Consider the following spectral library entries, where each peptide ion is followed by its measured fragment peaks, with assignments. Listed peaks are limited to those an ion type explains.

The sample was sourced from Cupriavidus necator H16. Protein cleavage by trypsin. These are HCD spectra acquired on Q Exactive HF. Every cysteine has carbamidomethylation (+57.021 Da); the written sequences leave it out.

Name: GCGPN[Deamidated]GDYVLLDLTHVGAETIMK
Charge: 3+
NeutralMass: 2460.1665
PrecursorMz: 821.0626
mz_values: [190.06, 218.06, 270.11, 275.08, 278.15, 385.13, 492.28, 493.26, 657.84, 714.38, 729.70, 730.04, 748.71, 749.39, 770.92, 848.46, 901.99, 985.52, 988.02, 1045.53, 1086.56, 1094.06, 1122.57, 1199.65, 1314.68, 1427.76, 1540.85]
intensity_values: [160, 539, 390, 188, 394, 223, 151, 160, 188, 282, 299, 450, 187, 1000, 509, 402, 446, 394, 338, 341, 351, 277, 496, 219, 534, 370, 403]
assignment: ["a2", "b2", "internal-GPN[Deamidated]", "b3", "y2", "internal-PN[Deamidated]GD", "y4", "y9^2", "y12^2", "y13^2", "y20^3", "y20^3+i", "y21^3", "y7", "y14^2", "y8", "y16^2", "y9", "y18^2", "y19^2", "y10", "y20^2", "y21^2", "y11", "y12", "y13", "y14"]
P(correct): 98%